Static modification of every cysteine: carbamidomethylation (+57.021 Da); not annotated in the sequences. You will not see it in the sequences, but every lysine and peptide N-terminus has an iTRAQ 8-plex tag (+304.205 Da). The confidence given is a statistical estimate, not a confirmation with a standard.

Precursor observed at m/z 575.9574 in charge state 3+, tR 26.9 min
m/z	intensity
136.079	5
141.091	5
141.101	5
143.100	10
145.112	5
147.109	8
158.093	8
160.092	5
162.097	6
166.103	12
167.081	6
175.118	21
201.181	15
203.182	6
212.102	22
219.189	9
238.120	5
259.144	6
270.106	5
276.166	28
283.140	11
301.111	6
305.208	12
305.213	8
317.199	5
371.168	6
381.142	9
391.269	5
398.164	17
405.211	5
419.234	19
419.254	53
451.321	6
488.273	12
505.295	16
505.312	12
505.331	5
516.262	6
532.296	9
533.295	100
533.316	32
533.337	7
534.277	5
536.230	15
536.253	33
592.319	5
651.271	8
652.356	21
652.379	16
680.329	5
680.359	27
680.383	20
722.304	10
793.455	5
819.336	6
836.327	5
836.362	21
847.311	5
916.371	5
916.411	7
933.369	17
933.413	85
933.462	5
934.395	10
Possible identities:
1) NNFLPNADMETR (confidence 0.99)
Modified residues: only the fixed ones
Formula: C66[13C]7H116N21[15N]O24S
Precursor error: +2.6 ppm
Protein match: ubiquitinyl hydrolase 1 (USP9X, A0ABI7VT63)
Location: 1138-1149
Protein's organism: Felis catus
Measured neutral mass: 1724.850 Da
Order taken from the database: none
Annotated peaks:
136.079	5	none
141.091	5	none
141.101	5	none
143.100	10	none
145.112	5	none
147.109	8	none
158.093	8	y1-NH3
160.092	5	none
162.097	6	none
166.103	12	none
167.081	6	none
175.118	21	y1
201.181	15	none
203.182	6	none
212.102	22	int(PN)
219.189	9	none
238.120	5	none
259.144	6	y2-NH3
270.106	5	none
276.166	28	y2
283.140	11	int(PNA)
301.111	6	none
305.208	12	none
305.213	8	cleaved tag
317.199	5	none
371.168	6	none
381.142	9	none
391.269	5	none
398.164	17	int(PNAD)
405.211	5	y3
419.234	19	none
419.254	53	b1
451.321	6	none
488.273	12	none
505.295	16	a2
505.312	12	none
505.331	5	none
516.262	6	b2-NH3
532.296	9	none
533.295	100	b2
533.316	32	none
533.337	7	none
534.277	5	none
536.230	15	none
536.253	33	y4
592.319	5	none
651.271	8	y5
652.356	21	none
652.379	16	a3
680.329	5	none
680.359	27	b3
680.383	20	none
722.304	10	y6
793.455	5	b4
819.336	6	y7-NH3
836.327	5	none
836.362	21	y7
847.311	5	none
916.371	5	y8-NH3
916.411	7	none
933.369	17	none
933.413	85	y8
933.462	5	none
934.395	10	none

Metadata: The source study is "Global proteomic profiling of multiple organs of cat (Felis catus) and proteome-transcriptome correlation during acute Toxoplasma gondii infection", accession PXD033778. The specimen is from Felis catus. Conditions of this sample: time: 7 days post-infection. Cleaved with trypsin. Spectra were acquired on TripleTOF 5600.